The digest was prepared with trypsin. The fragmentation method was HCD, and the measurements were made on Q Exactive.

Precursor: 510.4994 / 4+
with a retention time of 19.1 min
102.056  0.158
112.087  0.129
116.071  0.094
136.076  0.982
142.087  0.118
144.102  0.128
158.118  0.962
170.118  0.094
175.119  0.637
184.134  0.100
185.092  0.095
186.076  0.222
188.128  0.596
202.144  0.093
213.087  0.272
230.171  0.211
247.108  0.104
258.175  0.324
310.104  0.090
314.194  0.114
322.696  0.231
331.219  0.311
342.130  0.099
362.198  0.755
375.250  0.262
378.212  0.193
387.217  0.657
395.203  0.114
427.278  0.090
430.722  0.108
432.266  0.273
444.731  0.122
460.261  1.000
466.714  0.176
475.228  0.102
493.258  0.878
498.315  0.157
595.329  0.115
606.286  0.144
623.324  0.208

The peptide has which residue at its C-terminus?
Arginine, R.

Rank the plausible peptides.
[TMT6plex]-GTEYMQDPDEEALRR, 99%

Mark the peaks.
102.056 imm(E) | 112.087 imm(R-NH3) | 136.076 imm(Y) | 175.119 y1 | 185.092 internal DP-CO | 213.087 internal DP | 230.171 intact tag | 258.175 y4^2 | 314.194 y2-NH3 | 322.696 y5^2 | 331.219 y2 | 342.130 internal PDE | 378.212 y6-H2O^2 | 387.217 y6^2 | 427.278 y3-NH3 | 444.731 y7^2 | 493.258 y8^2 | 498.315 y4-NH3 | 606.286 y10-NH3^2

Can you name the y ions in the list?
y1, y2, y4, y5, y6, y7 and y8.

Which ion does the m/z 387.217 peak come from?
Ion: y6^2. m/z: 387.217. Corresponds to the last 6 residues (EEALRR), charge 2+.

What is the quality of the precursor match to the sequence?
Computed m/z 510.4980, giving +2.8 ppm error.